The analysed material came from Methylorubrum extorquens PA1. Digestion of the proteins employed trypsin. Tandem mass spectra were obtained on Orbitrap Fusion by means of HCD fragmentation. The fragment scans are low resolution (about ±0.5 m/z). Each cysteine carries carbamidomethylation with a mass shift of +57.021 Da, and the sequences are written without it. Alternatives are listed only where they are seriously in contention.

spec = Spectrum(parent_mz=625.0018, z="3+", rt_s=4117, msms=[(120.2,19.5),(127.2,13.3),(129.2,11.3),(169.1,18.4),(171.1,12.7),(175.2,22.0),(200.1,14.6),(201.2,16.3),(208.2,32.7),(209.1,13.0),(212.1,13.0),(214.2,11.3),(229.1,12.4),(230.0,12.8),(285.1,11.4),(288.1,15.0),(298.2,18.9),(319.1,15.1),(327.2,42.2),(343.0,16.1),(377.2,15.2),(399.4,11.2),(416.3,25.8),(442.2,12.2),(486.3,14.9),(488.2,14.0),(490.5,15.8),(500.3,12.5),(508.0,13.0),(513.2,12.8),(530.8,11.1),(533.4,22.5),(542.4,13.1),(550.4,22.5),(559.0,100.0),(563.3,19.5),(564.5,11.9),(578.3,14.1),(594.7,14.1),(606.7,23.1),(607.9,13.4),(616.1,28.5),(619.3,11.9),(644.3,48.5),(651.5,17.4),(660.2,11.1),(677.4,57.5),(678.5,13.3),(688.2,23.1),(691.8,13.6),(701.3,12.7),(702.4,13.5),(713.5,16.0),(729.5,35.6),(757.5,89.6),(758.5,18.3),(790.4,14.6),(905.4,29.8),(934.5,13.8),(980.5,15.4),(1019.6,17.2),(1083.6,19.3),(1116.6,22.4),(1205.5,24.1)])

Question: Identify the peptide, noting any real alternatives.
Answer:
1. TRIDGTLPNDLNFAGIR (0.99)

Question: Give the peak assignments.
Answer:
* 175.2 = y1
* 288.1 = y2
* 416.3 = y4
* 563.3 = y5
* 677.4 = y6
* 790.4 = y7
* 905.4 = y8
* 1019.6 = y9
* 1116.6 = y10
* 559.0 = y10++
* 486.3 = b4
* 644.3 = b6
* 757.5 = b7
* 1083.6 = b10
* 542.4 = b10++
* 729.5 = b13++
* 327.2 = y3-H2O
* 533.4 = b10-H2O++
* 619.3 = prec-H2O+++
* 120.2 = Imm-F
* 678.5 = y6 13C
* 758.5 = b7 13C

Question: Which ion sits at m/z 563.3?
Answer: mz=563.3; ion=y5; description=the last 5 residues (FAGIR), charge 1+

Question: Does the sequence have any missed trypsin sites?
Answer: It contains 1, located after R2.

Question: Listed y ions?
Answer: y1, y2, y4, y5, y6, y7, y8, y9 and y10.